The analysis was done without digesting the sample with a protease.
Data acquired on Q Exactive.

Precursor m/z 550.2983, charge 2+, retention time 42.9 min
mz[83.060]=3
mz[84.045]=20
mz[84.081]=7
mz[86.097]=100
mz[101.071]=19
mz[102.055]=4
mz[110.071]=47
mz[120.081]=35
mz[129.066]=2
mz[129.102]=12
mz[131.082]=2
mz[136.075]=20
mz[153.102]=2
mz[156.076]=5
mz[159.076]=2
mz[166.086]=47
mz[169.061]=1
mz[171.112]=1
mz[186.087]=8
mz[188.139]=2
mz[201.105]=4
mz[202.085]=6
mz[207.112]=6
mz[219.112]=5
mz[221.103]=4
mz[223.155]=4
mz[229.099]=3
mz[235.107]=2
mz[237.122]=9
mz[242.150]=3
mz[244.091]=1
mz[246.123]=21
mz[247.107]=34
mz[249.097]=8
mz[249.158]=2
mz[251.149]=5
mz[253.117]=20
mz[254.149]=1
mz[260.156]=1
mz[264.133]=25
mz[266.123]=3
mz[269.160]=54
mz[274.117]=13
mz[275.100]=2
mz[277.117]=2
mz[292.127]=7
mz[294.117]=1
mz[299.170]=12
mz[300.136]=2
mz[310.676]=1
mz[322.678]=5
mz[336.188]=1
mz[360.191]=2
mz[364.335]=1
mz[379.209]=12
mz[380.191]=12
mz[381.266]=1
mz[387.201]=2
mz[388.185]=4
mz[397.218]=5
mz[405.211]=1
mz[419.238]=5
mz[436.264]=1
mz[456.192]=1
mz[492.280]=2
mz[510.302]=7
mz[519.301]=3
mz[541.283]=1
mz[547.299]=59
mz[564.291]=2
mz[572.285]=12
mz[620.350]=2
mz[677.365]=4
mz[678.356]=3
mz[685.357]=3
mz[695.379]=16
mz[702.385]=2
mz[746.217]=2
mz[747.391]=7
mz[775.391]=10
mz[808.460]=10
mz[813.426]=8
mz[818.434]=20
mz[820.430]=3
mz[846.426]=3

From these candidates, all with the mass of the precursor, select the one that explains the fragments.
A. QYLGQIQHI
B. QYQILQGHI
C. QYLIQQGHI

Answer A: QYLGQIQHI. Matched b and y ions per candidate: 7 for A, 3 for B and 5 for C.

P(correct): 0.99
Peak labels: y_2+ (269.16); y_3+ (397.22); y_4+ (510.30); y_6+ (695.38); y_7+ (808.46); b_2+ (292.13); b_3+ (405.21); y_2-H2O+ (251.15); y_3-H2O+ (379.21); y_3-NH3+ (380.19); y_6-NH3+ (678.36); b_2-H2O+ (274.12); b_2-NH3+ (275.10); b_3-H2O+ (387.20); b_3-NH3+ (388.19); b_5-H2O+ (572.29); b_6-H2O+ (685.36); b_7-H2O+ (813.43); a_1+ (101.07); a_2+ (264.13); LG internal (171.11); GQ internal (186.09); QI internal (242.15); QH internal (266.12); LGQ internal (299.17); immonium Q-NH3 (84.05); immonium L/I (86.10); immonium H (110.07); immonium Y (136.08)
Likely co-fragmented peptide: RYVQPMASF, 2+, precursor 549.77. Ions: y_1+ (166.09); y_2+ (253.12); b_3+ (419.24); b_4+ (547.30); b_6+ (775.39); b_7+ (846.43)